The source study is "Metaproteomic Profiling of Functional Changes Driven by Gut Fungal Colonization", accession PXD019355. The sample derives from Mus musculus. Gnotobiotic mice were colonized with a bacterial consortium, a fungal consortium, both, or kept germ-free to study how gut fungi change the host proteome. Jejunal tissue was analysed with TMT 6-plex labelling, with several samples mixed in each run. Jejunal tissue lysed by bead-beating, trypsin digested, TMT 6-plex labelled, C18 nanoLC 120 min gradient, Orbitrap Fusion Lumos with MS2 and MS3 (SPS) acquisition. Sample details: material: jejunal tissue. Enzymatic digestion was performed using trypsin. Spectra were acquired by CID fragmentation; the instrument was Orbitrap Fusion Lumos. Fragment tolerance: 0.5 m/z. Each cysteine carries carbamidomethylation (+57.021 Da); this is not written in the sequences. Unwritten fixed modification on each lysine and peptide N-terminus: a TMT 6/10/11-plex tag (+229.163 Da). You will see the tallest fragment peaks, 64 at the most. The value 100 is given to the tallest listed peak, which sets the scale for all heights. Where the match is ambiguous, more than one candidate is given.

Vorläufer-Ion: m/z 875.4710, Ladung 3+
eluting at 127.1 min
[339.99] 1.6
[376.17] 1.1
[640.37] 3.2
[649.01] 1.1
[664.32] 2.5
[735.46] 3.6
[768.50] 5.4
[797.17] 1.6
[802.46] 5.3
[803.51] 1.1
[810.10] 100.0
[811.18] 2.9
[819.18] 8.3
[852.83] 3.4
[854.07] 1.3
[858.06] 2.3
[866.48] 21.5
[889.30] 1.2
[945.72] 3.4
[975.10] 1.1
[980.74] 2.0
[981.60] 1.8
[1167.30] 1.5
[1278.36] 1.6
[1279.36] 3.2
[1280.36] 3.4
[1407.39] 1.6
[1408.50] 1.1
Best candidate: ALFQIPQTWFDAELACQK [possible]
Annotation:
[339.99] 1.6 ?
[376.17] 1.1 ?
[640.37] 3.2 ?
[649.01] 1.1 ?
[664.32] 2.5 y3
[735.46] 3.6 y4
[768.50] 5.4 ?
[797.17] 1.6 ?
[802.46] 5.3 b5
[803.51] 1.1 b5 M+1
[810.10] 100.0 ?
[811.18] 2.9 ?
[819.18] 8.3 ?
[852.83] 3.4 ?
[854.07] 1.3 ?
[858.06] 2.3 ?
[866.48] 21.5 ?
[889.30] 1.2 ?
[945.72] 3.4 b14(2+)
[975.10] 1.1 ?
[980.74] 2.0 ?
[981.60] 1.8 ?
[1167.30] 1.5 ?
[1278.36] 1.6 ?
[1279.36] 3.2 ?
[1280.36] 3.4 ?
[1407.39] 1.6 ?
[1408.50] 1.1 ?